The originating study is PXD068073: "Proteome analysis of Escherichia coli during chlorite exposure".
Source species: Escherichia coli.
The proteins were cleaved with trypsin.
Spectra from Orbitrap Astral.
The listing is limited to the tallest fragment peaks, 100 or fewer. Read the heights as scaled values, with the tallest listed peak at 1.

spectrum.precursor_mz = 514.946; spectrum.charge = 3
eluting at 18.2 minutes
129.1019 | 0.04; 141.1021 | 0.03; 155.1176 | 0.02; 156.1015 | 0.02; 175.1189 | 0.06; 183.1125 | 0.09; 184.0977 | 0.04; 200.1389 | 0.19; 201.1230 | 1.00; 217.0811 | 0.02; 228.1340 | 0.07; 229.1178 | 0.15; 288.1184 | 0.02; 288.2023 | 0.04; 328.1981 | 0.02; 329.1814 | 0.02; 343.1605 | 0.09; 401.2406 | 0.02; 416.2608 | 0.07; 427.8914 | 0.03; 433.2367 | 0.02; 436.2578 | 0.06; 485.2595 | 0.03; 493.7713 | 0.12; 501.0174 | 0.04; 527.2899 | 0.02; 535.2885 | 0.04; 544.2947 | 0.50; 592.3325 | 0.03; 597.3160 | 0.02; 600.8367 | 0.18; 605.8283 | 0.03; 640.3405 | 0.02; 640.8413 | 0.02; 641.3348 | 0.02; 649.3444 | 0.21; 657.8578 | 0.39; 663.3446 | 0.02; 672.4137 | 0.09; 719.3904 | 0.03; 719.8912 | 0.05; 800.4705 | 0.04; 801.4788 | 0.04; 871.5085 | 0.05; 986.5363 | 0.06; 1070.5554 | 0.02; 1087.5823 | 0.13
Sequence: DLNLTDAQKQQIR
Estimated confidence: high, 99%
Molecular formula: C64H111N21O23; Calculated monoisotopic mass: 1541.8162 Da; Share of listed intensity explained: 86%; Bond coverage: 10 of 12; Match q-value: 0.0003; Protein: Periplasmic chaperone Spy (spy, Q8XDZ4); Position in protein: 54-66; Residues whose order the peaks leave open: D1-L2, K9-Q10
Peak assignments: 201.1230 = a2 | 544.2947 = y9++ | 657.8578 = y11++ | 649.3444 = y11-NH3++ | 200.1389 = internal-LN-CO | 600.8367 = y10++ | 229.1178 = b2 | 1087.5823 = y9 | 493.7713 = y8++ | 672.4137 = y5 | 343.1605 = b3 | 228.1340 = internal-LN | 416.2608 = y3 | 175.1189 = y1 | 436.2578 = y7++ | 986.5363 = y8 | 871.5085 = y7 | 535.2885 = y9-H2O++ | 288.2023 = y2 | 801.4788 = y6 isotope | 800.4705 = y6 | 485.2595 = y8-NH3++ | 217.0811 = internal-TD | 329.1814 = internal-NLT | 328.1981 = y5-NH3++ | 288.1184 = internal-TDA | 1070.5554 = y9-NH3 | 527.2899 = y4-NH3